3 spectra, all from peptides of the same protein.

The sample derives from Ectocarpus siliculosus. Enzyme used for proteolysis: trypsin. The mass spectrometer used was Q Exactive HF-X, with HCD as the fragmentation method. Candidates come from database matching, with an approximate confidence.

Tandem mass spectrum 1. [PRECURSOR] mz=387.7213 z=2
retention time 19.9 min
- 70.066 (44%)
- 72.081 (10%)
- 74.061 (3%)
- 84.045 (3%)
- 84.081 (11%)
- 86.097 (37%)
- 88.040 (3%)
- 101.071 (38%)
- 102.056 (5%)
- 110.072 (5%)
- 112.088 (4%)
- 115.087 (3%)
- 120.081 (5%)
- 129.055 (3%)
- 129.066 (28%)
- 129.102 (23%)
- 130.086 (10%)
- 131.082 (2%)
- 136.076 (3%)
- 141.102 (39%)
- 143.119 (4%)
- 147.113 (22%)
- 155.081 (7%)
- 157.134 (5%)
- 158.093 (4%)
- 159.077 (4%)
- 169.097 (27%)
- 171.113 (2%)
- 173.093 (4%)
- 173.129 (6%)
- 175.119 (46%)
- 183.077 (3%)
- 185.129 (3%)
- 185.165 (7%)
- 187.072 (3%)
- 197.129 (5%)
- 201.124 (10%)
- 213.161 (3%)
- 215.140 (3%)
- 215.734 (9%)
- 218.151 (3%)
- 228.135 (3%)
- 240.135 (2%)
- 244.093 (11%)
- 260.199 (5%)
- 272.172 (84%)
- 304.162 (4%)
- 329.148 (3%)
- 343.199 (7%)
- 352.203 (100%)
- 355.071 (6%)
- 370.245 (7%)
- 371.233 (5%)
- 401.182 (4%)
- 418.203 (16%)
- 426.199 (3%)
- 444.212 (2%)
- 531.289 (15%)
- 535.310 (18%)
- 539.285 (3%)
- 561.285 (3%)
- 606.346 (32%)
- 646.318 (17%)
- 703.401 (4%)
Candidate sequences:
- APASSTLK: 0.99
Matched peaks: 147.11 y1, 260.20 y2, 535.31 y5, 606.35 y6, 703.40 y7, 352.20 y7^2, 169.10 b2, 240.14 b3, 129.10 y1-H2O, 130.09 y1-NH3, 343.20 y7-H2O^2, 141.10 a2, 131.08 internal AS-CO, 159.08 internal AS, 197.13 internal TL-H2O, 215.14 internal TL, 444.21 internal PASST, 70.07 P immonium, 74.06 T immonium, 84.08 K-NH3 immonium, 86.10 L/I immonium

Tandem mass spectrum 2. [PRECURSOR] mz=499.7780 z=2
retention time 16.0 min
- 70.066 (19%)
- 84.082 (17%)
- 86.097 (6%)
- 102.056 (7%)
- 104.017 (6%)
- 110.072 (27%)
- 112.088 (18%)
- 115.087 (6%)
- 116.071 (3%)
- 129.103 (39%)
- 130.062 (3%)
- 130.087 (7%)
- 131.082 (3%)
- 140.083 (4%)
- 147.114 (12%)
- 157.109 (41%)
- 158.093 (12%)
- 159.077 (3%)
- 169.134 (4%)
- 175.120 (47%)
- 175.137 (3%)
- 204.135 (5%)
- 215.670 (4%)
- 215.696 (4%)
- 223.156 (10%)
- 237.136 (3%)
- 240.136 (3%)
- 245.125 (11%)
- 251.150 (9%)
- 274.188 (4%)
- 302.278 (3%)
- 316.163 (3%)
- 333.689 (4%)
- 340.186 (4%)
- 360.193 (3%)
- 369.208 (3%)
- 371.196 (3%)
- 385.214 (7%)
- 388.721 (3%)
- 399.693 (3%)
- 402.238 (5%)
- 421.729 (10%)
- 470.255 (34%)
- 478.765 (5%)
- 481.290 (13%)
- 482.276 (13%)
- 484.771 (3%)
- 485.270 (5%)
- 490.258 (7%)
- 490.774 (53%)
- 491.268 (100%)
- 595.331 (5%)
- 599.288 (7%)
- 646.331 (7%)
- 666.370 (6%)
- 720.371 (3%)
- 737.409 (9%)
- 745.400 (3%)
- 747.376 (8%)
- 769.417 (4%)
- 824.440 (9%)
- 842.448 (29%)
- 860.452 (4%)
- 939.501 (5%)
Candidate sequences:
- RPVGGQAASR: 0.99
Matched peaks: 175.12 y1, 646.33 y7, 745.40 y8, 842.45 y9, 421.73 y9^2, 595.33 b6, 666.37 b7, 333.69 b7^2, 737.41 b8, 369.21 b8^2, 824.44 b9, 157.11 y1-H2O, 158.09 y1-NH3, 245.13 y2-NH3, 316.16 y3-NH3, 237.14 b2-NH3, 490.77 parent-H2O^2, 491.27 parent-NH3^2, 131.08 internal AS-CO, 159.08 internal AS, 70.07 P immonium, 112.09 R-NH3 immonium

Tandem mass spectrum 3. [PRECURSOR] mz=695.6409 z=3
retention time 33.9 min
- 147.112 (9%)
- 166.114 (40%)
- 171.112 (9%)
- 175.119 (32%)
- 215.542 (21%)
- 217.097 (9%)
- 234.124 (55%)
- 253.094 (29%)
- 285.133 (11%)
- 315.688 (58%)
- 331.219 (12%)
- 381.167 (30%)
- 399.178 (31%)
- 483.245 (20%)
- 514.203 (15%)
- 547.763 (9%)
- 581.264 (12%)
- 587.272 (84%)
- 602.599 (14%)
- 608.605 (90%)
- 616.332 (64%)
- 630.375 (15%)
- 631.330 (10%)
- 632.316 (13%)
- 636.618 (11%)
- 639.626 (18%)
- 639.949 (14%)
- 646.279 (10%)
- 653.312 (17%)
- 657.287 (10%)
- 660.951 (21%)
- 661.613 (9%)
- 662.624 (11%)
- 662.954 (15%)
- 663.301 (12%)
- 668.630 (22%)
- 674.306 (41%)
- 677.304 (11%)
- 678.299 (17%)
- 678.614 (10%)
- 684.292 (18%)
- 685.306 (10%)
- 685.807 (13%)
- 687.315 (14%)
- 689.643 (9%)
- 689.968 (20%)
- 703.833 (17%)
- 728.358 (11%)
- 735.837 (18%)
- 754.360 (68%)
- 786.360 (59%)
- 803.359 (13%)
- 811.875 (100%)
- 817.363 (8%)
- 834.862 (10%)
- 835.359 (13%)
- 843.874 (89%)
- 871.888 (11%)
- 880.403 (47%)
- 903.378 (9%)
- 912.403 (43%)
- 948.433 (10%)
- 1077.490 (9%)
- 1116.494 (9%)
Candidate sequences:
- NFHDTTGAM[Oxidation]EGYDAVERR: 0.99
Matched peaks: 175.12 y1, 331.22 y2, 166.11 y2^2, 630.38 y5, 315.69 y5^2, 483.25 y8^2, 547.76 y9^2, 685.31 y12^2, 735.84 y13^2, 786.36 y14^2, 843.87 y15^2, 912.40 y16^2, 608.61 y16^3, 399.18 b3, 514.20 b4, 1077.49 y9-NH3, 653.31 y12-CH4SO^2, 703.83 y13-CH4SO^2, 754.36 y14-CH4SO^2, 811.88 y15-CH4SO^2, 834.86 y15-H2O^2, 835.36 y15-NH3^2, 880.40 y16-CH4SO^2, 381.17 b3-H2O, 234.12 a2, 674.31 parent-CH4SO^3, 689.64 parent-H2O^3, 689.97 parent-NH3^3, 685.81 y12^2 isotope

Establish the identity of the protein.
Microtubule-associated protein EB1 (Esi_0107_0056, D7FHD5).

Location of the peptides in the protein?
NFHDTTGAMEGYDAVERR (112-129), RPVGGQAASR (145-154), APASSTLK (181-188).

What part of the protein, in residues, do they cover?
Sequence coverage is 11% (36 of 317 residues).